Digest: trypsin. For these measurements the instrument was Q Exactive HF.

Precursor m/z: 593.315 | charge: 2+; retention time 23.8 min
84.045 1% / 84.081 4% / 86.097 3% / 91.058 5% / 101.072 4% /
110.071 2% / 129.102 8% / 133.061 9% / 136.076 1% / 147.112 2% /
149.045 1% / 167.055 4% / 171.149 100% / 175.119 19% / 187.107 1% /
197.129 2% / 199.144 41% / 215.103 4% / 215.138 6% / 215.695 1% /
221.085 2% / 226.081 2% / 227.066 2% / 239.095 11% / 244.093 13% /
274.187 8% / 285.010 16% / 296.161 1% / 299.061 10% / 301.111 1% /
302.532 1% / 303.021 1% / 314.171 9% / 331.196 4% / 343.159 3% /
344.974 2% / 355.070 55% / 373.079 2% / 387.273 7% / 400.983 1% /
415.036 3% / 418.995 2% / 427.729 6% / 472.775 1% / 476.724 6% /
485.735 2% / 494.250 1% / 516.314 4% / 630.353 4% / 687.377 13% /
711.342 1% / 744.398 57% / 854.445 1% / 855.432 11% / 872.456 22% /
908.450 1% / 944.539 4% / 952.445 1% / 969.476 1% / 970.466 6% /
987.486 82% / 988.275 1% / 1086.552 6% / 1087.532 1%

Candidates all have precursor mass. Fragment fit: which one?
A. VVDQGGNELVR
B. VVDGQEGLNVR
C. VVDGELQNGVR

Answer: A (VVDQGGNELVR).

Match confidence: almost certain
Interpreted peaks: 171.149 -> a2, 987.486 -> y9, 744.398 -> y7, 199.144 -> b2, 872.456 -> y8, 175.119 -> y1, 687.377 -> y6, 244.093 -> int DQ, 855.432 -> y8-NH3, 314.171 -> b3, 274.187 -> y2, 387.273 -> y3, 970.466 -> y9-NH3, 427.729 -> y8-H2O^2, 1086.552 -> y10, 516.314 -> y4, 215.103 -> int VD, 630.353 -> y5, 101.072 -> Q immonium, 343.159 -> int VDQ, 86.097 -> L/I immonium, 485.735 -> y9-NH3^2, 187.107 -> int VD-CO, 854.445 -> y8-H2O, 84.045 -> E-H2O immonium, 296.161 -> b3-H2O, 969.476 -> y9-H2O, 301.111 -> int DQG, 494.250 -> y9^2